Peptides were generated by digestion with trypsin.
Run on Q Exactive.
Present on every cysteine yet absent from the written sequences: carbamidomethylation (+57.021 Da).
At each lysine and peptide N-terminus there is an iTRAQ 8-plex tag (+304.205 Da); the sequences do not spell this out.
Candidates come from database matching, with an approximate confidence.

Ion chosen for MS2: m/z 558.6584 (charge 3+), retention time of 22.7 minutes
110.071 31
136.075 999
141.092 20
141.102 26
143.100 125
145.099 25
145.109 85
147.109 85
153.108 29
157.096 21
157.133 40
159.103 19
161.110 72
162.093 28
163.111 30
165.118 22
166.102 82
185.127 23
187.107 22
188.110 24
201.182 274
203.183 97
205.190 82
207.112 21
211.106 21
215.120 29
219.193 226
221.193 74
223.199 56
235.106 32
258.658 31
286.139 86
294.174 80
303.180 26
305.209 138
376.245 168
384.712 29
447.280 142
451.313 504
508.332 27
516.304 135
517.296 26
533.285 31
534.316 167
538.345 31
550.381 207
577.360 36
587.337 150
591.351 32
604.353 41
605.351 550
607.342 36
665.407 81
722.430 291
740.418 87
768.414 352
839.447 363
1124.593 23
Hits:
#1 AASAYAIGDVK, 0.99
Precursor error: -4.5 ppm | Protein match: cAMP-dependent protein kinase type II-alpha regulatory subunit (A0A5B8IE44) | Protein's organism: Ctenopharyngodon idella | Precursor neutral mass: 1672.953 Da | Order not shown by the fragments: none
Annotated peaks:
136.075	Imm-Y
605.351	b4
451.313	y1
839.447	b6
768.414	b5
722.430	y4
550.381	y2
376.245	b1
534.316	b3
587.337	b4-H2O
447.280	b2
305.209	cleaved tag
516.304	b3-H2O
740.418	a5
286.139	internal-IGD
665.407	y3
157.133	internal-AI-CO
235.106	internal-AY
185.127	internal-AI
207.112	internal-AY-CO